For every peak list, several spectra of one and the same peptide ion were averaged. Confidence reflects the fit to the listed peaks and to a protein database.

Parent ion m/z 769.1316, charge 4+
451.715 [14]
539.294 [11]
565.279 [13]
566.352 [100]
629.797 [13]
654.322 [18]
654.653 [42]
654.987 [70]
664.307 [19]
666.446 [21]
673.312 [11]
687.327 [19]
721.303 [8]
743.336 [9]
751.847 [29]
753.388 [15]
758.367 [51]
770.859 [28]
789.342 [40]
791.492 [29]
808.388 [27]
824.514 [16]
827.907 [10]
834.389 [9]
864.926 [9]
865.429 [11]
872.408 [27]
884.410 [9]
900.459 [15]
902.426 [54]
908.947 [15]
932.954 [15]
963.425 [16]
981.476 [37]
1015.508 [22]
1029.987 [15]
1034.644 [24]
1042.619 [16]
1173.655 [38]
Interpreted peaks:
758.367 → y6
872.408 → y7 +N
687.327 → y12^2
751.847 → y13^2 +E
808.388 → y14^2 +I
864.926 → y15^2 +L
1029.987 → y18^2 +NES
789.342 → b7
902.426 → b8 +I
451.715 → b8^2
1015.508 → b9 +I
565.279 → b10^2 +N
629.797 → b11^2 +E
673.312 → b12^2 +S
743.336 → y13-NH3^2
884.410 → b8-H2O
664.307 → b12-H2O^2
865.429 → y15^2 isotope
Likeliest peptide: KGHSYSEIINESLIESVDSLNPFMHAR (confidence 90%)
Elemental formula: C134H209N37O44S; Share of listed intensity explained: 41%; Bonds covered: 11 of 26

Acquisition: The origin of the sample is Zea mays. Which fragmentation method? CID.